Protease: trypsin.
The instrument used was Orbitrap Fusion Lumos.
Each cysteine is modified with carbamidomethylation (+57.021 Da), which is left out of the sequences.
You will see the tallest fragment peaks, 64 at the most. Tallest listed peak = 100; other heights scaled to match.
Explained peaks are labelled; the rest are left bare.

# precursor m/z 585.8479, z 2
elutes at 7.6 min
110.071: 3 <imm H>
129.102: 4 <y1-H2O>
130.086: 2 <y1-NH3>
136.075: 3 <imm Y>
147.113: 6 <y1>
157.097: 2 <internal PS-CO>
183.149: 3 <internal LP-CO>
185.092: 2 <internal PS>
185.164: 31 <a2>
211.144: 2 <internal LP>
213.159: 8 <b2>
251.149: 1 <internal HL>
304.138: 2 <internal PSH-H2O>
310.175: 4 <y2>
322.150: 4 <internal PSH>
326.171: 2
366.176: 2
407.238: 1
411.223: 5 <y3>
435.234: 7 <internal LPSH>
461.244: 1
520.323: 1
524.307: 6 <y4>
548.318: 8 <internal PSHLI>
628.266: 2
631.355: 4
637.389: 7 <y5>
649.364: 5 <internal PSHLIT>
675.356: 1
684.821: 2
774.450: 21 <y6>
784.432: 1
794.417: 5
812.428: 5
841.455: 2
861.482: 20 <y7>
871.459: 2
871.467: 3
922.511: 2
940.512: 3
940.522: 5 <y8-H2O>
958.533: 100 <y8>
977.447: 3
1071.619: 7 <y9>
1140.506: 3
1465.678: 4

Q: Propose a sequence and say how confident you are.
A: VLPSHLITYK, 0.99

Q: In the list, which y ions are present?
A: y1, y2, y3, y4, y5, y6, y7, y8 and y9.

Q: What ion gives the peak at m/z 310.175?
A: m/z 310.175 corresponds to y2, i.e. the last 2 residues (YK), charge 1+.

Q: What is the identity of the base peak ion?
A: m/z 958.533 is y8: the last 8 residues (PSHLITYK), charge 1+.

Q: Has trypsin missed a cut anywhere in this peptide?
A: The peptide contains none.